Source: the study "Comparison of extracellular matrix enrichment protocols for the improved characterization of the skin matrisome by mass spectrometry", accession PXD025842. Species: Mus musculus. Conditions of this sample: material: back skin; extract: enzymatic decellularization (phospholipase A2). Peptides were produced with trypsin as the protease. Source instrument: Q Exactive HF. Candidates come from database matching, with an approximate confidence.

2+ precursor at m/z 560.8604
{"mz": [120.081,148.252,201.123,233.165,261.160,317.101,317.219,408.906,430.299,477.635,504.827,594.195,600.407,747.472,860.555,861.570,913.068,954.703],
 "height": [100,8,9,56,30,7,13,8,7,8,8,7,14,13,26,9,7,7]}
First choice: FLLFGLIGLK
Assignment confidence: 0.99
Alternatives: none
PTMs: none
Calculated monoisotopic mass: 1119.7056 Da
Intensity explained: 77%
Bonds covered: 5 of 9
Interpreted peaks: 120.081 [F immonium], 233.165 [a2], 261.160 [b2], 317.219 [y3], 430.299 [y4], 600.407 [y6], 747.472 [y7], 860.555 [y8]